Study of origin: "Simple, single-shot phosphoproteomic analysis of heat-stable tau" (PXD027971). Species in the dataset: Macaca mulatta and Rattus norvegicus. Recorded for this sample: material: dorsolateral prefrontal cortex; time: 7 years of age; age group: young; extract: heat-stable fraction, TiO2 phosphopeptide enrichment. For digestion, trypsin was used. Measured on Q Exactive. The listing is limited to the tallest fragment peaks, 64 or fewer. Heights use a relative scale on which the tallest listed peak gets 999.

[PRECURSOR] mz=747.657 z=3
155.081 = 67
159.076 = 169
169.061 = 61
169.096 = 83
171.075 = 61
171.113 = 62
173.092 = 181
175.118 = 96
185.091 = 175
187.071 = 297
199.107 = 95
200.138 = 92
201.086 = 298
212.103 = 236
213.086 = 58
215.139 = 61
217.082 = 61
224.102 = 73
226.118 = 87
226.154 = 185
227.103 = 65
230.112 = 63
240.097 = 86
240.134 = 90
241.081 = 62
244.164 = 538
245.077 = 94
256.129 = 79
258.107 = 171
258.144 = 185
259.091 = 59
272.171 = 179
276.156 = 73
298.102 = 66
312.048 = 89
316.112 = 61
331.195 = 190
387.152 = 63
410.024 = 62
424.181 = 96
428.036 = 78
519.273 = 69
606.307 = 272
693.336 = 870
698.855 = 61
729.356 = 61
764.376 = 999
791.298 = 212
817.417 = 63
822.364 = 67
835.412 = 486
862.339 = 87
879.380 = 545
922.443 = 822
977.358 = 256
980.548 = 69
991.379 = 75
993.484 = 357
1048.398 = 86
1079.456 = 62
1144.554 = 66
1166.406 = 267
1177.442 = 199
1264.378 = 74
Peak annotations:
244.164,y2 +PK
331.195,y3 +S
519.273,y5 +TS
606.307,y6 +S
693.336,y7 +S
764.376,y8 +A
835.412,y9 +A
922.443,y10 +S
993.484,y11 +A
201.086,b2 +AE
791.298,b8
862.339,b9 +A
991.379,b10 +E
1048.398,b11 +G
1177.442,b12 +E
226.154,y2-H2O
817.417,y9-H2O
424.181,b5-H3PO4
1079.456,b12-H3PO4
173.092,a2
155.081,internal PG
159.076,internal AS
169.061,internal EG-H2O
171.113,internal PT-CO
185.091,internal SP
187.071,internal EG
199.107,internal PT
212.103,internal AAS-H2O
227.103,internal EP
230.112,internal AAS
240.097,internal AEG-H2O
258.107,internal AEG
298.102,internal EGE-H2O
316.112,internal EGE
387.152,internal AEGE
Likeliest peptide: AEPGS(+79.97)PTAAEGEAASAASSTSSPK
Assignment confidence: 90%
Lower-ranked matches: AEPGSPT(+79.97)AAEGEAASAASSTSSPK 5%
The fragments leave the site open.
Mods: phosphorylation on S5 | Calculated mass: 2239.9482 Da | Explained intensity: 71% | Cleavages seen: 15 of 23 | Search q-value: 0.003 | Protein's organism: Macaca mulatta | Measured neutral mass: 2239.949 Da | Termini: one end was not made by the enzyme | Order taken from the database: A1-E2, P3-A8, T20-S21, P23-K24